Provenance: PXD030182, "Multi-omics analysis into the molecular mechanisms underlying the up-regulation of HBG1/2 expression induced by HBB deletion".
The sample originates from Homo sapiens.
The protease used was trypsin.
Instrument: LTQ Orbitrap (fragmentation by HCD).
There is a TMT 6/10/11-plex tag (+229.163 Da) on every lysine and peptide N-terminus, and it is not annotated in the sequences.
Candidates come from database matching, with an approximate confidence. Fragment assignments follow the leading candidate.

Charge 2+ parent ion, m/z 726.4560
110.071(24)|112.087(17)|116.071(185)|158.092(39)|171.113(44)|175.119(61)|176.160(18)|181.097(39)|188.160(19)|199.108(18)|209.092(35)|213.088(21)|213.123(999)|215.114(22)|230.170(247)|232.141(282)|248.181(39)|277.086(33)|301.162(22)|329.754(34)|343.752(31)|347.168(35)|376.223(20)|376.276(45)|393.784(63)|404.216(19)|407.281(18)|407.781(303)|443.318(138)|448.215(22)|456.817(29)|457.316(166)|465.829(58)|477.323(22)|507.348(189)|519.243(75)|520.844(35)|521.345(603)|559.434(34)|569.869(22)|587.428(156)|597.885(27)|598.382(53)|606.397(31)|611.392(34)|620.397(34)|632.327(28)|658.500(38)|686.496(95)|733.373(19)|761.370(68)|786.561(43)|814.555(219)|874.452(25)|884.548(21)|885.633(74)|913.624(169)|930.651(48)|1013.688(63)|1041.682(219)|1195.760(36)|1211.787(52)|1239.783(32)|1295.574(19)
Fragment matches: y1 +P at 116.071; y2 +P at 213.123; b1 +K at 587.428; b2 +V at 686.496; b3 +Q at 814.555; b4 +V at 913.624; b4(2+) at 457.316; b5 +Q at 1041.682; b5(2+) at 521.345; b6(2+) +P at 569.869; b7 +T at 1239.783; b7(2+) at 620.397; b7-18(2+) at 611.392; a1 at 559.434; a2 at 658.500; a3 at 786.561; a4 at 885.633; a5 at 1013.688; a7 at 1211.787; internal PT-28 at 171.113; internal PT-18 at 181.097; internal PT at 199.108; intact tag at 230.170
Likeliest peptide: KVQVQPTPP, 0.99
Modified residues: only the fixed ones; Chemical formula: C61[13C]8H116N14[15N]2O17; Monoisotopic mass: 1450.8913 Da; Precursor mass error: +4.2 ppm; Matched intensity: 63%; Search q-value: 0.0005; Protein match: Small integral membrane protein 5 (SMIM5, Q71RC9); Residues: 69-77; Species: Homo sapiens; Measured neutral mass: 1450.897 Da